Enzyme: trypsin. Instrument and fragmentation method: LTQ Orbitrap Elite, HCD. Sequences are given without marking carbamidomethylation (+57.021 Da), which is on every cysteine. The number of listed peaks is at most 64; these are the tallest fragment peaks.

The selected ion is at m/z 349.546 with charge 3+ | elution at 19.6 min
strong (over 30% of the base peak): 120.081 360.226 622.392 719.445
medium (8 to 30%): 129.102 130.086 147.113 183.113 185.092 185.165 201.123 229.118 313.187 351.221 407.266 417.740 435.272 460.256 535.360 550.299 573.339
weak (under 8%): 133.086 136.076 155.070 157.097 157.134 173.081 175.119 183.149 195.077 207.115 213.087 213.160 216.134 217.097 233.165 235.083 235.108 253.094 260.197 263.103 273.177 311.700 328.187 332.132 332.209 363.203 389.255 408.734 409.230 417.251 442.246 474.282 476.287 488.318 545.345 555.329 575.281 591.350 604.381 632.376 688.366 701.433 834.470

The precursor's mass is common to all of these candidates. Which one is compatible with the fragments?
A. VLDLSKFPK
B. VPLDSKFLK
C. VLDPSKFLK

Selected: C, VLDPSKFLK.

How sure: secure
Fragment assignments:
120.081 → imm F
129.102 → y1-H2O
130.086 → y1-NH3
147.113 → y1
157.097 → internal PS-CO
185.092 → internal PS
185.165 → a2
201.123 → internal LD-CO
213.087 → internal DP
213.160 → b2
216.134 → internal SK
229.118 → internal LD
260.197 → y2
311.700 → y5²⁺
313.187 → internal PSK
328.187 → b3
351.221 → y6-H2O²⁺
360.226 → y6²⁺
363.203 → internal SKF
389.255 → y3-H2O
407.266 → y3
408.734 → y7-H2O²⁺
409.230 → y7-NH3²⁺
417.740 → y7²⁺
442.246 → b8-NH3²⁺
460.256 → internal PSKF
474.282 → y8²⁺
476.287 → internal SKFL
535.360 → y4
573.339 → internal PSKFL
604.381 → y5-H2O
622.392 → y5
701.433 → y6-H2O
719.445 → y6
834.470 → y7